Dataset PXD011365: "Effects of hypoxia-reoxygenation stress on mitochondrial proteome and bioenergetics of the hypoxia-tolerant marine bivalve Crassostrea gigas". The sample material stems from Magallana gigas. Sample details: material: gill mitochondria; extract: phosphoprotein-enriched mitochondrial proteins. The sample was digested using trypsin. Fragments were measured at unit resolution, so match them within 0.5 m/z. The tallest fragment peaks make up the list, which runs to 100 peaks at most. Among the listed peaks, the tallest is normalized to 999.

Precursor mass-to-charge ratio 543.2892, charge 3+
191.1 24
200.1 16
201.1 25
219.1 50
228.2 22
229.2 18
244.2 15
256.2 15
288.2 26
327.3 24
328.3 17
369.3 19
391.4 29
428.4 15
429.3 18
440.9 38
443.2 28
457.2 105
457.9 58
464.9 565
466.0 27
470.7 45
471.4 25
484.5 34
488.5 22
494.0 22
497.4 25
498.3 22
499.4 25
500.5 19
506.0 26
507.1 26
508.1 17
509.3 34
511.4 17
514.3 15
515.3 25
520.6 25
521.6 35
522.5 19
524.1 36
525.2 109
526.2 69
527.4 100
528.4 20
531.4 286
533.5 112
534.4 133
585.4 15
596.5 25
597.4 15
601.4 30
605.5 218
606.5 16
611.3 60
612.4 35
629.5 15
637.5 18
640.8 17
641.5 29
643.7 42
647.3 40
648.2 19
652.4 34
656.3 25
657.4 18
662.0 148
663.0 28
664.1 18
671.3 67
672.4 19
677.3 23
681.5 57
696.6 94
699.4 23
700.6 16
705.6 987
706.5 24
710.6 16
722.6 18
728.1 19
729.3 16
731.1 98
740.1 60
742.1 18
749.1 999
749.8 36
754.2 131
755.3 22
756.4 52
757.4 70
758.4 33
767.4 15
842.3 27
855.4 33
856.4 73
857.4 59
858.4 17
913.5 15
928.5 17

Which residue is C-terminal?
Lysine (K)

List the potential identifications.
  MSSIESLLRPGYFK (confidence 99%)

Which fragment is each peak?
749.1 y13^2; 705.6 y12^2; 464.9 y12-H2O^3; 605.5 y10^2; 662.0 y11^2; 457.2 y3; 696.6 y12-H2O^2; 611.3 y5; 219.1 b2; 191.1 a2

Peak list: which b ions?
b2.

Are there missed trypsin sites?
Missed sites: 0.